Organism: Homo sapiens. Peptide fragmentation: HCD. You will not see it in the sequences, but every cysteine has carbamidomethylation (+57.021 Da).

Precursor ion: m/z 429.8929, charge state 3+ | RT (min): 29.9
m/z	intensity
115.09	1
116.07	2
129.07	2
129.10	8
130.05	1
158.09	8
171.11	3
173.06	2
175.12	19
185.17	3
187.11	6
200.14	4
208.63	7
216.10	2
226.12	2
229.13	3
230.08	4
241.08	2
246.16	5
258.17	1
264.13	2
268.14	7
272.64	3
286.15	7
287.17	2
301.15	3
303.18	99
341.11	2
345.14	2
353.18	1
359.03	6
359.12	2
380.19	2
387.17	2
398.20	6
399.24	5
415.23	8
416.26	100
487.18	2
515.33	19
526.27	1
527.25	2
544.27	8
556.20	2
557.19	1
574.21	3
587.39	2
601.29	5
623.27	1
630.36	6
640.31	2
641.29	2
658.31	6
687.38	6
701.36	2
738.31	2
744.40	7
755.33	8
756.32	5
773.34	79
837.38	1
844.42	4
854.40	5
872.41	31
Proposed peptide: KASQEGGDVLGAR
ID confidence: 99%
Lower-ranked matches: none
PTMs: none; Molecular formula: C52H90N18O20; Share of listed intensity explained: 89%; Backbone bonds with an ion: 11 of 12; Source protein: Low density lipoprotein receptor adapter protein 1 (LDLRAP1, Q5SW96); Observed mass: 1286.657 Da; Residues whose order the peaks leave open: K1-A2
Matched peaks:
175.12 y1
246.16 y2
303.18 y3
416.26 y4
208.63 y4²⁺
515.33 y5
258.17 y5²⁺
630.36 y6
687.38 y7
744.40 y8
200.14 b2
287.17 b3
415.23 b4
544.27 b5
272.64 b5²⁺
601.29 b6
301.15 b6²⁺
658.31 b7
773.34 b8
387.17 b8²⁺
872.41 b9
158.09 y1-NH3
229.13 y2-NH3
286.15 y3-NH3
399.24 y4-NH3
398.20 b4-NH3
526.27 b5-H2O
527.25 b5-NH3
264.13 b5-NH3²⁺
640.31 b7-H2O
641.29 b7-NH3
755.33 b8-H2O
756.32 b8-NH3
854.40 b9-H2O
844.42 a9
129.07 int GA
171.11 int LG
173.06 int GD
216.10 int SQ
230.08 int GGD
345.14 int SQE
359.12 int EGGD